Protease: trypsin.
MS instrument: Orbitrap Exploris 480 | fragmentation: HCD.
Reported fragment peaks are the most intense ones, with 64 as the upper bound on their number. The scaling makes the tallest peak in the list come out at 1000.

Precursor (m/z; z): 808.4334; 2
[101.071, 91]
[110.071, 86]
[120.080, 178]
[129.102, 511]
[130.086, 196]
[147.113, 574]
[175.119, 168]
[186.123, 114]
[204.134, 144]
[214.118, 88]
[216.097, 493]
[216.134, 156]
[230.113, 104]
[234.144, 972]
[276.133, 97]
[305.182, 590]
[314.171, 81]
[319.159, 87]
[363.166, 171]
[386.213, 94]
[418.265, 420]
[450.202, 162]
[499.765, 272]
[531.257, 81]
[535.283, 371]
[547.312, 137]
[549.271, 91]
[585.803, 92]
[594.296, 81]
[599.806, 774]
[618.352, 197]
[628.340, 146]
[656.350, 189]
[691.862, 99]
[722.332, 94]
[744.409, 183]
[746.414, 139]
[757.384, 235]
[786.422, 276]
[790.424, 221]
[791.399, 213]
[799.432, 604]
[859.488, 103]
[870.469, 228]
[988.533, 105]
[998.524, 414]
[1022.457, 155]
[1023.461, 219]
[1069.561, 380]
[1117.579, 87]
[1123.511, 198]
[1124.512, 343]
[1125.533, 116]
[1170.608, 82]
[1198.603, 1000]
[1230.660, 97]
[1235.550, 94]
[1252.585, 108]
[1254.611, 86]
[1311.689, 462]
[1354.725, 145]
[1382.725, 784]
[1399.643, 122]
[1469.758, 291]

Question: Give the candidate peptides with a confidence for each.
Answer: TQRIEELQAELASK
Certainty: very high, 99%

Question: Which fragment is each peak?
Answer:
1198.603	b10
234.144	y2
1382.725	b12
599.806	b10++
799.432	p-H2O++
305.182	y3
147.113	y1
129.102	y1-H2O
1311.689	b11
418.265	y4
998.524	b8
1069.561	b9
535.283	b9++
1469.758	b13
499.765	b8++
757.384	b6
870.469	b7
130.086	y1-NH3
656.350	b11++
216.134	y2-H2O
628.340	b5
1354.725	a12
547.312	y5
988.533	y9
230.113	b2
859.488	y8
691.862	b12++
1230.660	y11
386.213	b3
101.071	imm. Q
1117.579	y10
1170.608	a10
314.171	int(AEL)
Probably mixed in: TNFQTSDVNGVMDGK, charge 2, m/z 806.86; its peaks: y2 204.134, b2 216.097, y3 319.159, b3 363.166, y4 450.202, y5 549.271